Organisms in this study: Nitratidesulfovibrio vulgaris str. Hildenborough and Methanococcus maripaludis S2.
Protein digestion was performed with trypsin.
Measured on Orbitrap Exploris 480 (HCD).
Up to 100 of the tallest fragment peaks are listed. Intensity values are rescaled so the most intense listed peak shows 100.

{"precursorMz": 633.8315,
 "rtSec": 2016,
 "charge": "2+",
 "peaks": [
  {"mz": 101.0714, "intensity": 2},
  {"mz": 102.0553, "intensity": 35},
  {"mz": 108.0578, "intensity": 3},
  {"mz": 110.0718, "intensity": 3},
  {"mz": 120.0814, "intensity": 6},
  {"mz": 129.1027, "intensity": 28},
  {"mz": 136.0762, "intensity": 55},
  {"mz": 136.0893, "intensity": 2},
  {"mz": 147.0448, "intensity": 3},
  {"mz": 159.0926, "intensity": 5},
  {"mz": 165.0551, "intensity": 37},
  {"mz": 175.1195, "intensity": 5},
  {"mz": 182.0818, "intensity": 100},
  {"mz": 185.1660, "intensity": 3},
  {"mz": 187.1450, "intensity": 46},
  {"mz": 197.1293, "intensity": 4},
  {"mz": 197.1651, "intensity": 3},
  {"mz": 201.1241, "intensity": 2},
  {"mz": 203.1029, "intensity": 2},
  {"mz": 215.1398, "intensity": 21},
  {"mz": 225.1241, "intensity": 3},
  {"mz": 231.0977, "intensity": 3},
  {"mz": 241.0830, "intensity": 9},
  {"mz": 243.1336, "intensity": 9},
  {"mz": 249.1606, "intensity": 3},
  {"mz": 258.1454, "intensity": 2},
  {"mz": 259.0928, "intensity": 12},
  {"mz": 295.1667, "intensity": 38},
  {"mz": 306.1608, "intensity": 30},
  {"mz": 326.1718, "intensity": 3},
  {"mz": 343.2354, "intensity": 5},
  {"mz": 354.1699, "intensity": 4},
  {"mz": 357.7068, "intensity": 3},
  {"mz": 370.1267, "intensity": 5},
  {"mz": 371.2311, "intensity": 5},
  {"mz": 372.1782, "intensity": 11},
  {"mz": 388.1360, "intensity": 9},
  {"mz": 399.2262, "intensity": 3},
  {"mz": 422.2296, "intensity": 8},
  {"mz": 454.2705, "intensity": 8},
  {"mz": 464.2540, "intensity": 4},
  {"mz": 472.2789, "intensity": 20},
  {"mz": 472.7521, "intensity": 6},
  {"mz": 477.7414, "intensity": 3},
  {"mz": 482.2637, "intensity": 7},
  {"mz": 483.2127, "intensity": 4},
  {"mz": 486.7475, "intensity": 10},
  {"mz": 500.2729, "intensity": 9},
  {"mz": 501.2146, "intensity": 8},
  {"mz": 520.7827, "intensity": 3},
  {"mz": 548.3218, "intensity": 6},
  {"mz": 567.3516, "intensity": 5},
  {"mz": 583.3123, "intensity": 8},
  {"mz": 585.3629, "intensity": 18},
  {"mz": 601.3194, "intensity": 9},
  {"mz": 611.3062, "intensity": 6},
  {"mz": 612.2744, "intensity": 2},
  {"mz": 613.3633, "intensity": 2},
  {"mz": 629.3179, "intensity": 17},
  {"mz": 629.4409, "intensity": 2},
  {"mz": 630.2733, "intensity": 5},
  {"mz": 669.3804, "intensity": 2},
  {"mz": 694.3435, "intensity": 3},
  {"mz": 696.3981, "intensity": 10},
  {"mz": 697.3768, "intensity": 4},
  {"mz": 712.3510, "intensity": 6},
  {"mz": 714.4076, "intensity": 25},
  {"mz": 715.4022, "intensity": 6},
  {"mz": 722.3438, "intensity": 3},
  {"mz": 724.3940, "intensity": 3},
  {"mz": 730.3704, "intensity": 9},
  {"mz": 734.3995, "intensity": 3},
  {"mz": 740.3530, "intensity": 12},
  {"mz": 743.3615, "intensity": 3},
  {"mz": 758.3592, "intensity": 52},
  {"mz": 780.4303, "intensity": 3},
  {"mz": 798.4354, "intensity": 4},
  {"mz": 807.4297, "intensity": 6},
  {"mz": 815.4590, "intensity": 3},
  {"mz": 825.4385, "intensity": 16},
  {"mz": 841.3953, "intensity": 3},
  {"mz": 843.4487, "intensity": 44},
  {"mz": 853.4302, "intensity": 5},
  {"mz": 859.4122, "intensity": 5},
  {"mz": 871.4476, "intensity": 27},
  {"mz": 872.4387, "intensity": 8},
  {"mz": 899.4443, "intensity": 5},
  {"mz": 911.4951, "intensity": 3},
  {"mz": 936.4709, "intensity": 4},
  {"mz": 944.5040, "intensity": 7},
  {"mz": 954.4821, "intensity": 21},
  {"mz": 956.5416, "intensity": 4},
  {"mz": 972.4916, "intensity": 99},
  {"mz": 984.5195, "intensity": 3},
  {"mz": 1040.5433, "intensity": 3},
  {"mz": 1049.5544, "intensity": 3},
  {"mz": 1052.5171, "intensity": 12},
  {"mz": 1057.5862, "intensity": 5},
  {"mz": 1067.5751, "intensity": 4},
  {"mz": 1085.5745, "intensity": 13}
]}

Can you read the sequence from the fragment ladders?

Since the precursor at m/z 633.8315 has charge 2+, its neutral mass is 1265.648 Da.

Starting from water plus a proton (19.018), the y series reads from the C-terminus:
y1 182.0818: +163.0640 = Y
y2 295.1667: +113.0849 = L/I
y? 1052.5171: +757.3504 = an unresolved gap
Remainder from the last y ion to MH+: 214.14 = a gap (could be L/I + T, in either order)

b ladder, starting at 1.007 for a proton, read from the N-terminus:
b2 215.1398: +214.1325 = a gap (could be L/I + T, in either order)
b3 343.2354: +128.0956 = K
b4 472.2789: +129.0435 = E
b5 585.3629: +113.0840 = L/I
b6 714.4076: +129.0447 = E
b7 843.4487: +129.0411 = E
b8 972.4916: +129.0429 = E
b9 1085.5745: +113.0829 = L/I
Whole peptide (MH+, less water) minus the last b ion: 163.07 = Y

So far the sequence reads [gap 214.1325]KELEEELY, with masses in place of the unread parts. L is written for L/I.

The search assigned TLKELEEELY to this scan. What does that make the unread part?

- TL: calculated 214.132, observed 214.1325
Total: 1265.639 Da calculated, 1265.648 Da from the precursor.

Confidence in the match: 0.99
Annotated peaks: [(182.0818, "y1"), (295.1667, "y2"), (1052.5171, "y8"), (215.1398, "b2"), (343.2354, "b3"), (472.2789, "b4"), (585.3629, "b5"), (714.4076, "b6"), (357.7068, "b6^2+"), (843.4487, "b7"), (422.2296, "b7^2+"), (972.4916, "b8"), (486.7475, "b8^2+"), (1085.5745, "b9"), (197.1293, "b2-H2O"), (454.2705, "b4-H2O"), (567.3516, "b5-H2O"), (696.3981, "b6-H2O"), (697.3768, "b6-NH3"), (825.4385, "b7-H2O"), (954.4821, "b8-H2O"), (477.7414, "b8-H2O^2+"), (1067.5751, "b9-H2O"), (187.1450, "a2"), (815.4590, "a7"), (1057.5862, "a9"), (225.1241, "int. EL-H2O"), (231.0977, "int. EE-CO"), (241.0830, "int. EE-H2O"), (243.1336, "int. EL"), (258.1454, "int. KE"), (259.0928, "int. EE"), (354.1699, "int. ELE-H2O"), (370.1267, "int. EEE-H2O"), (371.2311, "int. LKE"), (372.1782, "int. ELE"), (388.1360, "int. EEE"), (500.2729, "int. KELE"), (102.0553, "imm E"), (136.0762, "imm Y")]